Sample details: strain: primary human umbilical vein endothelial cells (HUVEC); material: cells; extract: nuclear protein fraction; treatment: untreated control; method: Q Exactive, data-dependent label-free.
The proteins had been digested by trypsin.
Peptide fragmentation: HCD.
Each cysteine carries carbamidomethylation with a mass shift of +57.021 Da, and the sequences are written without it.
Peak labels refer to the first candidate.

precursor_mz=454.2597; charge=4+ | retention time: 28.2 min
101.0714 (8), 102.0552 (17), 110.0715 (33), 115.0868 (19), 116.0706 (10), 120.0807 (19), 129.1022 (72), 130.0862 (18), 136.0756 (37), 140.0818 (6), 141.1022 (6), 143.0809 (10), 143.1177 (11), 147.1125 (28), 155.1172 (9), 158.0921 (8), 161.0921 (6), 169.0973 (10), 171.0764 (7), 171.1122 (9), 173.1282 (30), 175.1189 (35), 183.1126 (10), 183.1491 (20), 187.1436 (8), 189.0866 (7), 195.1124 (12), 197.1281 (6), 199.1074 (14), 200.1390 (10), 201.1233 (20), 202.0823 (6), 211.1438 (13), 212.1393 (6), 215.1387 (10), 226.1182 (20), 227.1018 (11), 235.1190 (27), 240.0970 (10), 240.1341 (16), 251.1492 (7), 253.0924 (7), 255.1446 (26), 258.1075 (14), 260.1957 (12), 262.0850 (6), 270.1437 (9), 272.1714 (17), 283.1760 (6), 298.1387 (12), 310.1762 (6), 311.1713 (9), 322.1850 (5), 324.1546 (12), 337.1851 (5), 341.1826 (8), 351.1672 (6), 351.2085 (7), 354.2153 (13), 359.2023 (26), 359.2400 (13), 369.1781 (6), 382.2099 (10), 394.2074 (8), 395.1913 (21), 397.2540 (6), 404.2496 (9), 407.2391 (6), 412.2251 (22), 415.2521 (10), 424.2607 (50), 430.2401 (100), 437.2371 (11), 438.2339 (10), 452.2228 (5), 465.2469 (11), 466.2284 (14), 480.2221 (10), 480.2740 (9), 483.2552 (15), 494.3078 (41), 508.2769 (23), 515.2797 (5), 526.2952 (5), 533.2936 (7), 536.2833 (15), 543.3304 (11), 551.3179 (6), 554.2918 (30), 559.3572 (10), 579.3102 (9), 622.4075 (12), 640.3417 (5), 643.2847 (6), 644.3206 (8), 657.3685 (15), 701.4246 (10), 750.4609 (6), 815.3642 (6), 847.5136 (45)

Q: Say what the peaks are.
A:
147.1125,y1
260.1957,y2
397.2540,y3
494.3078,y4
622.4075,y5
750.4609,y6
847.5136,y7
424.2607,y7^2+
283.1760,y7^3+
211.1438,b2
437.2371,b4
508.2769,b5
579.3102,b6
129.1022,y1-18
130.0862,y1-17
183.1491,a2
551.3179,a6
298.1387,internal PEA
324.1546,internal PPE
354.2153,internal PQK
369.1781,internal PEAA
395.1913,internal PPEA
466.2284,internal PPEAA
101.0714,Imm-Q
102.0552,Imm-E
110.0715,Imm-H

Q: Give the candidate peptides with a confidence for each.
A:
* LPPEAASTSLPQKPHLK (confidence 99%)

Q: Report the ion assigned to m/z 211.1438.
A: mz=211.1438; ion=b2; description=the first 2 residues (LP), charge 1+

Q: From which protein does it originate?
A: Activating transcription factor 7-interacting protein 1 (ATF7IP, Q6VMQ6), residues 1151 to 1167.